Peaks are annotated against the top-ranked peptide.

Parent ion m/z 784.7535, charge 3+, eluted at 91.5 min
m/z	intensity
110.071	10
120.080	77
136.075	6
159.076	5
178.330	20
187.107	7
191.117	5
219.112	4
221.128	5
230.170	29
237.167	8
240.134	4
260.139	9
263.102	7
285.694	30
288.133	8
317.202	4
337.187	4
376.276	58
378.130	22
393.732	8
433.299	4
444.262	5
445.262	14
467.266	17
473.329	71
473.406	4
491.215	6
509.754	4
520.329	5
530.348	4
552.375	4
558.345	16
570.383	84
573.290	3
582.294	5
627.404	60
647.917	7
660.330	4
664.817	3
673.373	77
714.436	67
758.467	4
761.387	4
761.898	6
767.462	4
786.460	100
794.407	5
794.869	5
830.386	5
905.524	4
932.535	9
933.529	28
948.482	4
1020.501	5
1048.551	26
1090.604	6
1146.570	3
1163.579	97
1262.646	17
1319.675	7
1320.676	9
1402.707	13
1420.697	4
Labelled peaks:
376.28	y_1 +K(tmt)
473.33	y_2 +P
237.17	y_2++
570.38	y_3 +P
285.69	y_3++
627.40	y_4 +G
714.44	y_5 +S
932.54	y_7 +FA
1090.60	y_9 +GT
317.20	b_1 +(tmt)-S
445.26	b_2 +Q
558.35	b_3 +L
673.37	b_4 +D
786.46	b_5 +L
933.53	b_6 +F
1048.55	b_7 +D
1163.58	b_8 +D
1262.65	b_9 +V
1319.68	b_10 +G
552.38	y_3-H2O
767.46	y_6-H2O
1402.71	b_11-H2O
530.35	a_3
758.47	a_5
905.52	a_6
159.08	int(GT)
191.12	int(FA-CO)
219.11	int(FA)
263.10	int(FD)
378.13	int(FDD)
491.22	int(DLFD)
120.08	imm F
230.17	cleaved tag
1320.68	b_10 M+1
Candidates, best first:
#1 (tmt)-SQLDLFDDVGTFASGPPK(tmt): 99%
Modifications: a TMT 6/10/11-plex tag on the N-terminus and a TMT 6/10/11-plex tag on K18; Molecular formula: C101[13C]8H168N22[15N]2O33; Monoisotopic mass: 2351.2415 Da; Precursor error: -1.2 ppm; Intensity explained: 84%; Backbone bonds with an ion: 16 of 17; Source protein: ADP-ribosylation factor GTPase-activating protein 2 (ARFGAP2, Q8N6H7); Species: Homo sapiens; Order taken from the database: F12-A13

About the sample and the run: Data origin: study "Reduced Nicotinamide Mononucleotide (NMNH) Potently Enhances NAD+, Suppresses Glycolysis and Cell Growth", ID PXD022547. Biological source: Homo sapiens. Sample conditions: material: cultured cells. Protease: trypsin. Instrument: Orbitrap Fusion Lumos, HCD.